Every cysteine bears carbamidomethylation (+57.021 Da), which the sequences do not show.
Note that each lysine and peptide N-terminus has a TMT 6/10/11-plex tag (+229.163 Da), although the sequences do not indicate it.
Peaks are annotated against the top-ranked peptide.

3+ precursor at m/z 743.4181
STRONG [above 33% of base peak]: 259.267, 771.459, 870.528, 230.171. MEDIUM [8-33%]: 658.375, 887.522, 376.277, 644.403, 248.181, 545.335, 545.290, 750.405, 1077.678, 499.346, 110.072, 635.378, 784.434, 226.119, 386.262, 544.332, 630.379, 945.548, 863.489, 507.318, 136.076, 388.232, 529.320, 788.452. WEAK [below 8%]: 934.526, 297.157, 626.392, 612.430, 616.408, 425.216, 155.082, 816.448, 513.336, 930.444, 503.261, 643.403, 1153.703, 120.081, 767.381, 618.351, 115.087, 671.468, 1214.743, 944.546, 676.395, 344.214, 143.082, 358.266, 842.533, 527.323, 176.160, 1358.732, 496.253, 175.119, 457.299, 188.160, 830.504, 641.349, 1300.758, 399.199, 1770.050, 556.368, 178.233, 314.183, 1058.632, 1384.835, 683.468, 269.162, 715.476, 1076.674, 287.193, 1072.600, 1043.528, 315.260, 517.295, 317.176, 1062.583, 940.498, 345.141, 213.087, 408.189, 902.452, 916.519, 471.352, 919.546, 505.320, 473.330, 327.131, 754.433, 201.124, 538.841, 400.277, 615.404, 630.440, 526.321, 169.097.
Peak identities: PGA internal = 226.119, tag ion = 230.171, PGAA internal = 297.157, y1-H2O = 358.266, y1 = 376.277, PGAAQ internal = 425.216, PGAAQA internal = 496.253, y2 = 507.318, a3 = 517.295, b3 = 545.290, y3-NH3 = 618.351, a4 = 630.379, y3 = 635.378, b4-NH3 = 641.349, b4 = 658.375, y4 = 750.405, b5-NH3 = 754.433, b5 = 771.459, a6 = 842.533, y5 = 863.489, b6 = 870.528, y6-H2O = 916.519, y6 = 934.526, y7 = 1062.583, y11 = 1358.732
Peptide call: SNNLLVPGAAQAIDQMK (0.98)
Mods: only the fixed ones; Chemical formula: C91[13C]8H168N24[15N]2O29S; Error: -3.4 ppm; Protein's organism: Bacillus subtilis

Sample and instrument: This sample is of Bacillus subtilis PY79 origin. Sample details: strain: PY79; material: mature spores; extract: high pH reversed-phase peptide fraction; fraction: 5. Enzymatic digestion was performed using trypsin. Mass spectrometer: Orbitrap Fusion.